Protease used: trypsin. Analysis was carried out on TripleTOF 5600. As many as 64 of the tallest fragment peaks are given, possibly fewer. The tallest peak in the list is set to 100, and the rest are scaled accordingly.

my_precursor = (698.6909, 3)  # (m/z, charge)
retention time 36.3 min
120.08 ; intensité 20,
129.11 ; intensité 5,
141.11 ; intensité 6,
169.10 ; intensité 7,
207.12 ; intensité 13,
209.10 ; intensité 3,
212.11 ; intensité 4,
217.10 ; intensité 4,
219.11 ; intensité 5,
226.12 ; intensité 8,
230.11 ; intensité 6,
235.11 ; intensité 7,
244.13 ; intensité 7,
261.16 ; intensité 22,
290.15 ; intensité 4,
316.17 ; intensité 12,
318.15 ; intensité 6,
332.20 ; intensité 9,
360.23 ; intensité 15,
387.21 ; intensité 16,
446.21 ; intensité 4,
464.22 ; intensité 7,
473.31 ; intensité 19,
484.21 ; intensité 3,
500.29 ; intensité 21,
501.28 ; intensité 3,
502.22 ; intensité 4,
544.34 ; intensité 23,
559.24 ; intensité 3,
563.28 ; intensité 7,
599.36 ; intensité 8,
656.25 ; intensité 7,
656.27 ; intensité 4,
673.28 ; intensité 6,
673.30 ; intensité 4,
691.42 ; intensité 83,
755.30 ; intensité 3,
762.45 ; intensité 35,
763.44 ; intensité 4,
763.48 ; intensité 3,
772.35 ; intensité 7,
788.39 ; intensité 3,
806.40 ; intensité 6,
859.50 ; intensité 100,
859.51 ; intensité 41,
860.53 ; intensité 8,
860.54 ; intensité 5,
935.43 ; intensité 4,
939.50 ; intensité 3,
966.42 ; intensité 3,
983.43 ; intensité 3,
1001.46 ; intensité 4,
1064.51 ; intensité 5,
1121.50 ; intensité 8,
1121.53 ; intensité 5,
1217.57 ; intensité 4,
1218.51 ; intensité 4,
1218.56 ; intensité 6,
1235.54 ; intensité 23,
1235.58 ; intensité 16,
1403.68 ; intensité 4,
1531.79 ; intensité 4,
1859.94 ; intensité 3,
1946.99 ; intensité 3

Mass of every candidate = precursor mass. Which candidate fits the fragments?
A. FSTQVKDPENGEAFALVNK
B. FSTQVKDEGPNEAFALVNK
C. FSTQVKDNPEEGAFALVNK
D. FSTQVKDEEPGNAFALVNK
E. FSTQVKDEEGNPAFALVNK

E, FSTQVKDEEGNPAFALVNK.

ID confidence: 99%
Fragment annotation: 261.16 [y2], 360.23 [y3], 473.31 [y4], 544.34 [y5], 691.42 [y6], 762.45 [y7], 859.50 [y8], 1531.79 [y14], 1859.94 [y17], 1946.99 [y18], 235.11 [b2], 464.22 [b4], 563.28 [b5], 806.40 [b7], 935.43 [b8], 1064.51 [b9], 1121.50 [b10], 1235.54 [b11], 1403.68 [b13], 129.11 [y1-H2O], 244.13 [y2-NH3], 217.10 [b2-H2O], 318.15 [b3-H2O], 446.21 [b4-H2O], 788.39 [b7-H2O], 1217.57 [b11-H2O], 1218.51 [b11-NH3], 120.08 [a1], 207.12 [a2], 212.11 [internal NP], 219.11 [internal AF], 230.11 [internal TQ], 290.15 [internal AFA], 316.17 [internal PAF], 332.20 [internal FAL], 387.21 [internal PAFA], 500.29 [internal PAFAL], 502.22 [internal KDEE], 599.36 [internal PAFALV], 1218.56 [b11-H2O M+1]